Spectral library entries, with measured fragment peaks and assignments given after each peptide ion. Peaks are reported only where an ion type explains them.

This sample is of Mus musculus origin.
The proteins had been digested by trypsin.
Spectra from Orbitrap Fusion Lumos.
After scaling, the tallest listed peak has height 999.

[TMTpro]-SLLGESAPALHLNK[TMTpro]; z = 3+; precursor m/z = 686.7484
[
(110.072 999) = Imm-H
(565.366 584) = y2
(962.552 496) = b7
(678.449 489) = y3
(618.418 376) = b3
(891.514 302) = b6
(804.480 274) = b5
(451.322 260) = y1
(505.333 260) = b2
(1130.641 227) = b9
(815.509 210) = y4
(251.152 189) = int(LH)
(873.504 186) = b6-18
(169.098 175) = int(AP)
(392.248 153) = b1
(944.545 150) = b7-18
(408.259 147) = y4(2+)
(305.216 143) = whole tag
(223.156 130) = int(LH-28)
(1243.732 105) = b10
(1096.676 91) = y7
(141.102 85) = int(AP-28)
(419.239 77) = int(PALH)
(934.562 65) = a7
(102.055 61) = Imm-E
(548.846 54) = y7(2+)
(187.073 51) = int(GE)
(776.488 50) = a5
(863.523 50) = a6
(1059.607 47) = b8
(532.326 46) = int(PALHL)
(928.595 42) = y5
(1102.650 41) = a9
(477.338 38) = a2
(999.629 35) = y6
(690.897 35) = b11(2+)
(282.182 33) = int(PAL)
(590.425 28) = a3
(1440.828 28) = y11
(798.476 27) = y4-17
(240.135 23) = int(APA)
(487.321 23) = b2-18
]
How sure: 0.99

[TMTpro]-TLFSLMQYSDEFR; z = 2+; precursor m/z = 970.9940
[
(322.189 999) = y2
(451.233 800) = y3
(406.264 758) = b1
(305.215 602) = whole tag
(175.120 596) = y1
(120.081 563) = Imm-F
(519.348 452) = b2
(753.449 353) = b4
(101.072 328) = Imm-Q
]
How sure: 0.99